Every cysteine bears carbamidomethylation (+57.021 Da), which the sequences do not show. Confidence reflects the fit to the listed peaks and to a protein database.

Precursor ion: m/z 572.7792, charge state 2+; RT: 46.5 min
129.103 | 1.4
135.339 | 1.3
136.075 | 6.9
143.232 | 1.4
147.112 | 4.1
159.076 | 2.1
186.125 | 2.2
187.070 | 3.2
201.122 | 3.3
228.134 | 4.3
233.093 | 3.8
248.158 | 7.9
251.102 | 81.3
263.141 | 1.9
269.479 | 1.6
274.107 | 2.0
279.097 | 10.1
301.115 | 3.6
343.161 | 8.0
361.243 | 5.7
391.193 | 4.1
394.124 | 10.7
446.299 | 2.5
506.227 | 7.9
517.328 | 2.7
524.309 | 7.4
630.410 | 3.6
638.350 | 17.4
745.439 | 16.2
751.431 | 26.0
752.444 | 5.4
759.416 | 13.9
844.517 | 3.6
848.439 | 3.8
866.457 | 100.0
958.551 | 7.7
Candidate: DYDLNYLTK, near certain, 99%
Mods: none; Monoisotopic mass: 1143.5448 Da; Mass error: -0.8 ppm; Cleavages seen: 7 of 8; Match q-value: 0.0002; Protein: Regulatory protein zeste (prod, Q7JNE1); Residues: 38-46
Fragment annotation: 147.11 = y1 | 248.16 = y2 | 361.24 = y3 | 524.31 = y4 | 638.35 = y5 | 751.43 = y6 | 866.46 = y7 | 279.10 = b2 | 394.12 = b3 | 129.10 = y1-H2O | 848.44 = y7-H2O | 251.10 = a2 | 228.13 = int LN | 343.16 = int DLN | 136.08 = imm(Y)
Further peaks fit a co-eluting peptide: GENVDLASIVK, 2+, precursor 572.81. Ions: 187.07 = b2 | 301.12 = b3 | 446.30 = y4 | 745.44 = y7 | 958.55 = y9

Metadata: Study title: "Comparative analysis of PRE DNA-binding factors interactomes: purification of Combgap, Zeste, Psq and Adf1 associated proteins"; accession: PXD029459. The sample analysed here came from Drosophila melanogaster. Experimental condition: strain: S2 cells; material: nuclear extract; extract: immunoprecipitation eluate. Protease used: trypsin. Run on Orbitrap Fusion Lumos.